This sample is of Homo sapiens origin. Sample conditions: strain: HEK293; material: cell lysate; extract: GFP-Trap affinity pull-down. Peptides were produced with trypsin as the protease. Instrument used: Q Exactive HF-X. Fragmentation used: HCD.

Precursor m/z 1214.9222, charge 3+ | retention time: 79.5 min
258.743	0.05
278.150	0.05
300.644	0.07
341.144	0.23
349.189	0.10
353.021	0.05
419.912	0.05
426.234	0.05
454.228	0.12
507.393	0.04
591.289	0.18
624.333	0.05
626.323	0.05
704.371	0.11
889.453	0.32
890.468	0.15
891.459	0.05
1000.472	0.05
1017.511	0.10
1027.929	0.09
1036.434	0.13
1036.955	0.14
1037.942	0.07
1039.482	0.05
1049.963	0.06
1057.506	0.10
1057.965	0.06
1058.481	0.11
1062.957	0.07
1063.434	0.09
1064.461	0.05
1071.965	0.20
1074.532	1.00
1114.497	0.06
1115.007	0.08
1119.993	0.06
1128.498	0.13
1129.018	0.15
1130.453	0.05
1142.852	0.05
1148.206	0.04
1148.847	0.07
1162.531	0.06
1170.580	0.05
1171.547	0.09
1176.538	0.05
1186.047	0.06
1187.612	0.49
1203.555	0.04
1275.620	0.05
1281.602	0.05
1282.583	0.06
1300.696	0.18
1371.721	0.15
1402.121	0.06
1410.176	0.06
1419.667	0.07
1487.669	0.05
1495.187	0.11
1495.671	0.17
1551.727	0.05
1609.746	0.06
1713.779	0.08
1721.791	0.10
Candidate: VVPENLGLQEGTHELCYNTACALIGQGQLNQAMK (fairly confident)
PTMs: none
Matched intensity: 52%
Source protein: Signal recognition particle subunit SRP72 (SRP72, O76094)
Protein positions: 164-197
Species: Homo sapiens
Neutral mass: 3641.745 Da
Fragment assignments:
* 278.150 = y2
* 341.144 = internal PEN
* 349.189 = y3
* 454.228 = internal PENL
* 591.289 = y5
* 624.333 = internal PENLGL
* 704.371 = y6
* 889.453 = y8
* 1000.472 = y9-NH3
* 1017.511 = y9
* 1057.506 = y10-NH3
* 1074.532 = y10
* 1170.580 = y11-NH3
* 1187.612 = y11
* 1203.555 = y22++
* 1282.583 = y24++
* 1300.696 = y12
* 1371.721 = y13
* 1402.121 = y26-H2O++
* 1487.669 = y28-NH3++
* 1609.746 = y30++
* 1713.779 = y32-H2O++